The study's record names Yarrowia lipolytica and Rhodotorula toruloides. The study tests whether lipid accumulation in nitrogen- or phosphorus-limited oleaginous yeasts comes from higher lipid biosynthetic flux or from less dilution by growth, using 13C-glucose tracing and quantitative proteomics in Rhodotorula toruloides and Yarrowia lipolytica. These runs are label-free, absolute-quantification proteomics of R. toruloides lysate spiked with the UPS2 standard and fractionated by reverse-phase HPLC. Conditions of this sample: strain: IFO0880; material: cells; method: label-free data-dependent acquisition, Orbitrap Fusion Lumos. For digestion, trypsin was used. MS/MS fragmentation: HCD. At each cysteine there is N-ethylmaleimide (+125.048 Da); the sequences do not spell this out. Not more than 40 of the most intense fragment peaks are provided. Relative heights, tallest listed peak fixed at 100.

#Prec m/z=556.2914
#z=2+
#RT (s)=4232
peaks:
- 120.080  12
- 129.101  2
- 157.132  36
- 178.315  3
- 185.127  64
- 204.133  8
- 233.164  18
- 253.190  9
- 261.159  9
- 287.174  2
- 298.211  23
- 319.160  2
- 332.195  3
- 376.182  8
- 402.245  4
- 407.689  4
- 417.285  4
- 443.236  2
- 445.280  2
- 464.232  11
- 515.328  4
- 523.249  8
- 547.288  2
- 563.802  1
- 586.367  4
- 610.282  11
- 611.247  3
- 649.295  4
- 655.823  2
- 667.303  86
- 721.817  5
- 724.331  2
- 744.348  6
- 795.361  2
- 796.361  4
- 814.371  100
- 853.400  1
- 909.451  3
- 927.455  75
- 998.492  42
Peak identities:
- 120.080: Imm-F
- 129.101: y1-H2O
- 157.132: a2
- 185.127: b2
- 204.133: y2
- 233.164: internal LF-CO
- 261.159: internal LF
- 298.211: b3
- 319.160: y3
- 332.195: internal ALF
- 376.182: y4
- 407.689: y8^2
- 417.285: a4
- 445.280: b4
- 464.232: y9^2
- 523.249: y5
- 547.288: precursor-H2O^2
- 610.282: y6
- 649.295: y7-H2O
- 667.303: y7
- 796.361: y8-H2O
- 814.371: y8
- 909.451: y9-H2O
- 927.455: y9
- 998.492: y10
Peptide: IALFGSFGDGK
Est. probability: 99%
Mass error: -2.4 ppm
Explained intensity: 92%
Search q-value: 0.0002
Order not fixed by the main ion series: G10-K11